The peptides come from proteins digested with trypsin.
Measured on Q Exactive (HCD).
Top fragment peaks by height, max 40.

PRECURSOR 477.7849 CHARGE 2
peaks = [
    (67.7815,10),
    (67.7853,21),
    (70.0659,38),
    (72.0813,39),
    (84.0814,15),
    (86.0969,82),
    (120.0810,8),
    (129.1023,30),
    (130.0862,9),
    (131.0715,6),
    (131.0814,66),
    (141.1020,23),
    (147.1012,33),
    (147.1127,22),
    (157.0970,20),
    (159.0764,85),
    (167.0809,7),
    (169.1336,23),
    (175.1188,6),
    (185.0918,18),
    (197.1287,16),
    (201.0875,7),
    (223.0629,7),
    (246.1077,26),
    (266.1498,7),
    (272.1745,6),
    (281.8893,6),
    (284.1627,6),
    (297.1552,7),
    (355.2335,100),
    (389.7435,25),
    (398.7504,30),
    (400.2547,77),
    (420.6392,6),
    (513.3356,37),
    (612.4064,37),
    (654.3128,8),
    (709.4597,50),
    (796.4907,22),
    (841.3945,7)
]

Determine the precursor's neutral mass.
953.555 Da = 2 × (m/z − 1.00728).

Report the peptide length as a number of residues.
10 amino acid residues.

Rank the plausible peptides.
SASPVLPGVK
Match probability: 99%
Runners-up: none

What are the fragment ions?
P immonium = 70.0659; V immonium = 72.0813; K-NH3 immonium = 84.0814; L/I immonium = 86.0969; y1-H2O+ = 129.1023; y1-NH3+ = 130.0862; a2+ = 131.0814; y1+ = 147.1127; internal GV = 157.0970; b2+ = 159.0764; internal SP-H2O = 167.0809; internal PV-CO = 169.1336; internal SP = 185.0918; internal PV = 197.1287; b3+ = 246.1077; internal SPV-H2O = 266.1498; internal SPV = 284.1627; y7++ = 355.2335; y8-H2O++ = 389.7435; y8++ = 398.7504; y4+ = 400.2547; y5+ = 513.3356; y6+ = 612.4064; y7+ = 709.4597; y8+ = 796.4907

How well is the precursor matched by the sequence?
theoretical_mz=477.7846; error=+0.7 ppm.

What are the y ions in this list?
y1, y4, y5, y6, y7 and y8.